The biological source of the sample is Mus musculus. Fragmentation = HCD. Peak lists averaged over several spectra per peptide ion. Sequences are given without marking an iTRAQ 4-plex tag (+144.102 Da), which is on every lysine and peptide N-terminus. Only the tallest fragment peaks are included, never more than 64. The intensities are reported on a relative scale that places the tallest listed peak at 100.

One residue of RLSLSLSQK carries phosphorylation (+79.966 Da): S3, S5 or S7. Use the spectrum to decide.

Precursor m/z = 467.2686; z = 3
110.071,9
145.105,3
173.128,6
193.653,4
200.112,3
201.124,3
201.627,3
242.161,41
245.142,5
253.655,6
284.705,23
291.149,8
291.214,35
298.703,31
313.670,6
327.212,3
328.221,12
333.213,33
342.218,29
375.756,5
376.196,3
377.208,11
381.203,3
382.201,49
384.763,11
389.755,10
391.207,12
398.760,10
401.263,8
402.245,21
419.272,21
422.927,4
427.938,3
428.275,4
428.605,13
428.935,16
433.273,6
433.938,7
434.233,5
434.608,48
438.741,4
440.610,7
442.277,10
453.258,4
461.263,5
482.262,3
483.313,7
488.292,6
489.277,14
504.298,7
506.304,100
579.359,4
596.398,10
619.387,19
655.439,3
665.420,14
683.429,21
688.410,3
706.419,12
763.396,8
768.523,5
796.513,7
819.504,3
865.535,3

S3 is the modified position, so the peptide reads RLS[Phospho]LSLSQK. b3 2+ at 291.149, y5 at 706.419 and y6 at 819.504: consistent with S3, not with S5. The assignment to S3 agrees with b5 2+ at 391.207, y4 at 619.387 and y5 at 706.419, while the assignment to S7 does not.

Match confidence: secure
Peaks accounted for:
- 173.13: internal-LS-CO
- 201.12: internal-LS
- 201.63: y2-NH3 2+
- 242.16: b3-H3PO4 2+
- 245.14: y3-NH3 2+
- 253.66: y3 2+
- 291.15: b3 2+
- 291.21: y1
- 298.70: b4-H3PO4 2+
- 342.22: b5-H3PO4 2+
- 382.20: b5-H2O 2+
- 391.21: b5 2+
- 398.76: b6-H3PO4 2+
- 401.26: y2-H2O
- 402.25: y2-NH3
- 419.27: y2
- 434.61: p-H3PO4 3+
- 438.74: b6-H2O 2+
- 442.28: b7-H3PO4 2+
- 461.26: p-H2O 3+
- 482.26: b7-H2O 2+
- 483.31: b3-H3PO4
- 488.29: y3-H2O
- 489.28: y3-NH3
- 506.30: y3
- 596.40: b4-H3PO4
- 619.39: y4
- 683.43: b5-H3PO4
- 688.41: y5-H2O
- 706.42: y5
- 763.40: b5-H2O
- 796.51: b6-H3PO4
- 819.50: y6